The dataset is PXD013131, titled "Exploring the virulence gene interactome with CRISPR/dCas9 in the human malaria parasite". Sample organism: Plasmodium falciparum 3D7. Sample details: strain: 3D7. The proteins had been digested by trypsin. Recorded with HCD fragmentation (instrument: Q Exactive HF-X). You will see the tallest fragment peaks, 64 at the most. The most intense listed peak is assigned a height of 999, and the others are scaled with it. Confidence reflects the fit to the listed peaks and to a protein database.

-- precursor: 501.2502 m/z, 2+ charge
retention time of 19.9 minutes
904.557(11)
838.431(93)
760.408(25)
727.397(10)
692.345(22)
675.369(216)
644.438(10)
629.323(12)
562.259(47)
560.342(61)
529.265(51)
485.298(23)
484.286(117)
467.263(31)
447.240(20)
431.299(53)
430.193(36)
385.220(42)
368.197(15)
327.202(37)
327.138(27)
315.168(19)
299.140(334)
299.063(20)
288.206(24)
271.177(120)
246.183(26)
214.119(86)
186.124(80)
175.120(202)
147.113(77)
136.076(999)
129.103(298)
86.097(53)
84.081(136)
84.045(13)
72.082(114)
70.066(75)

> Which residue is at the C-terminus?
Lysine [K].

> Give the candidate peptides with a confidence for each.
YYDEGKVK [0.99]

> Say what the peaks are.
136.076	immonium Y
299.140	a2
129.103	y1-H2O
675.369	y6
84.081	immonium K-NH3
72.082	immonium V
838.431	y7
186.124	internal GK
147.113	y1
560.342	y5
431.299	y4
430.193	internal DEGK
327.138	b2
246.183	y2
315.168	internal EGK
84.045	immonium E-H2O

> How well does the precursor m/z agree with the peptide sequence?
From the calculated m/z, 501.2506, an error of -0.7 ppm follows.